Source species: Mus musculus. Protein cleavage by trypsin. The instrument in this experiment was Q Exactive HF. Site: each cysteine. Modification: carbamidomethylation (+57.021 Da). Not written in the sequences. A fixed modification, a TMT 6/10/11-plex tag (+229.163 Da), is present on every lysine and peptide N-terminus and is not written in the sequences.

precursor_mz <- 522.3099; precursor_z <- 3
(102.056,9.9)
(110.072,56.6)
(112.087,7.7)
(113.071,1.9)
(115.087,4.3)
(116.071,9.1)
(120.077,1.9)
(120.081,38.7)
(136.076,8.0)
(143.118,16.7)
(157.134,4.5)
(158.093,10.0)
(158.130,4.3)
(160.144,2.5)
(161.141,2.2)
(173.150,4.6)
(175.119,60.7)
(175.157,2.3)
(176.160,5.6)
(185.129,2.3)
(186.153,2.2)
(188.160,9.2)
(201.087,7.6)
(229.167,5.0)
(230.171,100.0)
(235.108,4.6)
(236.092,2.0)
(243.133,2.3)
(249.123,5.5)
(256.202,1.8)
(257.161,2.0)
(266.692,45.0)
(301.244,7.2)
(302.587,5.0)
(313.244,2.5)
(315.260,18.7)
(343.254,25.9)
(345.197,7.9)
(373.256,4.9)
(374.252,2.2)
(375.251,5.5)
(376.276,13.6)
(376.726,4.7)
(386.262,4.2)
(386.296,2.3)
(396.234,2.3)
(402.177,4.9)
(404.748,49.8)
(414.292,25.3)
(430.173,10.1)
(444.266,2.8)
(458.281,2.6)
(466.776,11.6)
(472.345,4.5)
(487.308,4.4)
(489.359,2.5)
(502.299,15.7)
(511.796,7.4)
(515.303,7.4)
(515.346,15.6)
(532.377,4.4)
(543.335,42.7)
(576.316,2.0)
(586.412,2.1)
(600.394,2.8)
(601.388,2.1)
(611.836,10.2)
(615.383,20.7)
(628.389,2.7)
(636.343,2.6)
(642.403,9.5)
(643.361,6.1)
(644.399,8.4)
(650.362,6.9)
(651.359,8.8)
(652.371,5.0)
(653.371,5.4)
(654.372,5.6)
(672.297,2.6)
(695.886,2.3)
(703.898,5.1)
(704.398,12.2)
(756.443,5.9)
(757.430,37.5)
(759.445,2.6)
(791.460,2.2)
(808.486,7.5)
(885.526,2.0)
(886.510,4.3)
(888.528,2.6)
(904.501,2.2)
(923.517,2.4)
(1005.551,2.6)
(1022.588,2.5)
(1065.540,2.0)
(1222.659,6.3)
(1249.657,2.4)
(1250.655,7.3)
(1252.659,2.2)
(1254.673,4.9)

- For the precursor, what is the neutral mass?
  1563.908 Da. Working: subtract the proton mass 1.00728 from the m/z, then multiply by 3.

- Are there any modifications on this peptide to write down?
  No, nothing to report.

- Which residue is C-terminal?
  R, that is, arginine.

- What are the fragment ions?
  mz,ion
175.119,y1
532.377,y2
266.692,y2++
808.486,y4
404.748,y4++
923.517,y5
1022.588,y6
511.796,y6++
576.316,y7++
1222.659,y8
611.836,y8++
343.254,b1
414.292,b2
543.335,b3
642.403,b4
757.430,b5
904.501,b6
158.093,y1-NH3
644.399,y3-NH3
791.460,y4-NH3
396.234,y4-NH3++
1005.551,y6-NH3
315.260,a1
386.296,a2
201.087,int AE
487.308,int EK
102.056,imm E
112.087,imm R-NH3
120.081,imm F
230.171,whole tag

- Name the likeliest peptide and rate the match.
  IAEVDFEKR [very high, 99%]